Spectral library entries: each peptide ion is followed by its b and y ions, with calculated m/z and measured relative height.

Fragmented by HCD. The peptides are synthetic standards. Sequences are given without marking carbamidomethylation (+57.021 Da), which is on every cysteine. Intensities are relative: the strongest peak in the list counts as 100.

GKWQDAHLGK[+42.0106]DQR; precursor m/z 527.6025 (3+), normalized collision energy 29
175.119;2% "y1"
186.124;25% "b2"
303.178;35% "y2"
372.203;6% "b3"
379.711;4% "y6 2+"
412.196;13% "b7 2+"
418.204;3% "y3"
448.241;8% "y7 2+"
468.738;3% "b8 2+"
483.759;23% "y8 2+"
500.262;1% "b4"
541.273;10% "y9 2+"
588.310;3% "y4"
605.302;19% "y10 2+"
615.289;7% "b5"
639.815;15% "b11 2+"
645.331;35% "y5"
686.326;3% "b6"
698.342;100% "y11 2+"
758.416;22% "y6"
823.385;6% "b7"
895.474;5% "y7"
966.512;3% "y8"
1081.538;6% "y9"

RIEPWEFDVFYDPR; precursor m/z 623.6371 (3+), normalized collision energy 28
175.119;2% "y1"
270.192;1% "b2"
272.172;100% "y2"
341.687;4% "b5 2+"
349.169;4% "y5 2+"
387.199;4% "y3"
398.703;1% "y6 2+"
399.235;20% "b3"
406.208;4% "b6 2+"
479.743;1% "b7 2+"
496.288;5% "b4"
537.256;3% "b8 2+"
550.262;18% "y4"
586.790;2% "b9 2+"
682.367;20% "b5"
697.330;40% "y5"
796.399;11% "y6"
811.410;39% "b6"
911.426;11% "y7"
958.478;4% "b7"
1058.494;6% "y8"
1073.505;32% "b8"
1172.573;10% "b9"
1319.642;1% "b10"

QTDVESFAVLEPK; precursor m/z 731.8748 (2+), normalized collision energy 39
147.113;20% "y1"
230.114;9% "b2"
244.166;100% "y2"
345.140;8% "b3"
373.208;6% "y3"
444.209;1% "b4"
486.292;11% "y4"
585.361;6% "y5"
656.398;6% "y6"
803.466;4% "y7"
890.498;7% "y8"
1019.541;5% "y9"
1233.636;2% "y11"

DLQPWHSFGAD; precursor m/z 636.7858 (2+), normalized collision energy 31
134.045;19% "y1"
205.082;11% "y2"
229.118;56% "b2"
262.103;6% "y3"
357.177;21% "b3"
409.172;2% "y4"
458.701;6% "y8 2+"
496.204;2% "y5"
534.749;1% "b9 2+"
633.263;32% "y6"
777.368;3% "b6"
819.342;6% "y7"
864.400;2% "b7"
916.395;100% "y8"
1011.468;2% "b8"
1068.490;6% "b9"
1139.527;2% "b10"

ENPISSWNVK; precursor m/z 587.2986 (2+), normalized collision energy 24
147.113;3% "y1"
244.093;18% "b2"
246.181;2% "y2"
341.146;3% "b3"
360.224;3% "y3"
454.230;3% "b4"
465.756;100% "y8 2+"
522.777;3% "y9 2+"
546.303;6% "y4"
633.336;15% "y5"
720.367;50% "y6"
833.452;7% "y7"
930.504;44% "y8"

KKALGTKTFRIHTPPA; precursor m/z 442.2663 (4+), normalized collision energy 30
129.102;21% "b2 2+"
187.108;44% "y2"
257.197;3% "b2"
284.160;45% "y3"
364.245;3% "b7 2+"
461.286;30% "b12 3+"
494.968;100% "b13 3+"
527.319;8% "b14 3+"
546.654;3% "y15 3+"
691.425;6% "b12 2+"
741.949;3% "b13 2+"

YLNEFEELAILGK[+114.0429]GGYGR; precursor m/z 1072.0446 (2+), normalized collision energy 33
175.119;11% "y1"
232.140;7% "y2"
277.155;17% "b2"
391.198;14% "b3"
395.204;5% "y3"
452.225;8% "y4"
509.247;32% "y5"
520.240;15% "b4"
667.309;5% "b5"
751.385;16% "y6"
796.351;6% "b6"
808.406;99% "y7"
921.490;96% "y8"
925.394;11% "b7"
1034.574;72% "y9"
1038.478;7% "b8"
1105.611;100% "y10"
1109.515;8% "b9"
1218.695;55% "y11"
1347.738;41% "y12"
1476.781;49% "y13"
1623.849;28% "y14"
1752.891;6% "y15"

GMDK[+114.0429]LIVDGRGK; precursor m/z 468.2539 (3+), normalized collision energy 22
147.113;2% "y1"
189.069;7% "b2"
209.132;7% "y4 2+"
266.646;6% "y5 2+"
304.096;3% "b3"
316.180;20% "y6 2+"
330.163;2% "b5 2+"
386.705;5% "b6 2+"
417.257;10% "y4"
429.264;5% "y8 2+"
532.284;37% "y5"
546.234;3% "b4"
550.333;14% "y9 2+"
607.846;100% "y10 2+"
631.352;44% "y6"
659.318;28% "b5"
673.366;4% "y11 2+"
744.436;6% "y7"
772.402;21% "b6"
986.498;3% "b8"